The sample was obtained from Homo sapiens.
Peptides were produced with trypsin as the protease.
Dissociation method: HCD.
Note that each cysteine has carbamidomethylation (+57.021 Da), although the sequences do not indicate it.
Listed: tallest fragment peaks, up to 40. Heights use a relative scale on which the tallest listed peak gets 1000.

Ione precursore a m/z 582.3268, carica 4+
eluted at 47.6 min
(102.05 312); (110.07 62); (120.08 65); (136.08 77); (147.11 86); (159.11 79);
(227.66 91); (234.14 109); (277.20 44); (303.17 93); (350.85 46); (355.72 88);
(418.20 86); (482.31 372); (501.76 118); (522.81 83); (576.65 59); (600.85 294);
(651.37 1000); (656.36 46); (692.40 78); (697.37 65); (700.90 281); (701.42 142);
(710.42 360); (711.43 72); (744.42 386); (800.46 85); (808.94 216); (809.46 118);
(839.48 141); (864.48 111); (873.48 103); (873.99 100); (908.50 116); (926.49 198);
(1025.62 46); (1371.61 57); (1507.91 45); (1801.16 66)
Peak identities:
- immonium E, 102.05
- immonium H, 110.07
- immonium Y, 136.08
- y1, 147.11
- y2, 234.14
- b6^2, 355.72
- b4, 482.31
- y8^2, 522.81
- y10^2, 600.85
- y11^2, 651.37
- b6-H2O, 692.40
- y12^2, 700.90
- b6, 710.42
- y13^2, 744.42
- y14^2, 808.94
- b7, 839.48
- y15^2, 873.48
- b8, 926.49
Candidate peptides:
  [+42.0106]-IRGIVEESVTGVHRLYQLSK [99%]
Modified residues: acetylation on the N-terminus
Molecular formula: C103H172N30O31
Error: -1.0 ppm
Cleavages seen: 10 of 19
Order taken from the database: I1-I4, G11-V12, H13-L18